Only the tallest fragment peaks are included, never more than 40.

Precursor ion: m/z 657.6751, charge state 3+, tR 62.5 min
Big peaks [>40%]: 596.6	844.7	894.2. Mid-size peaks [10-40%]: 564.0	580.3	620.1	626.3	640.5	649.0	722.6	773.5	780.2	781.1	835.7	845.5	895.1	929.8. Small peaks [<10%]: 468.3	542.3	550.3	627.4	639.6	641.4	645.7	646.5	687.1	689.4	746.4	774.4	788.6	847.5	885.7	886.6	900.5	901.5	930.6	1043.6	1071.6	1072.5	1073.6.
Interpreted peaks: 687.1 -> y11 2+; 722.6 -> y12 2+ +A; 780.2 -> y13 2+ +D; 844.7 -> y14 2+ +E; 894.2 -> y15 2+ +V; 596.6 -> y15 3+; 929.8 -> y16 2+ +A; 620.1 -> y16 3+; 649.0 -> b12 2+; 900.5 -> y7-NH3; 835.7 -> y14-H2O 2+; 640.5 -> b12-H2O 2+
Candidate: LAVEDANLDLDKVDRER
Confidence: 0.90
Also possible: none
Modifications: none | Monoisotopic mass: 1970.0069 Da | Mass error: -1.7 ppm | Backbone bonds with an ion: 7 of 16 | Protein match: 3-oxoacyl-[acyl-carrier-protein] synthase 2 (fabF, Q18B43) | Position in protein: 83-99 | Organism: Clostridioides difficile | Observed mass: 1970.003 Da | Order taken from the database: N7-K12, V13-R17

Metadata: The sample was prepared from Clostridioides difficile 630. Experimental condition: strain: 630Δerm; material: cells; extract: cytosolic protein fraction; medium: brain heart infusion (BHI) complex medium; time: late exponential phase; internal standard: 15N-labelled cells grown on 15N-CDCM. Proteins were cut into peptides with trypsin. MS/MS on LTQ Orbitrap Velos, fragmentation by CID. Fragment masses are of low resolution, good to about 0.5 m/z.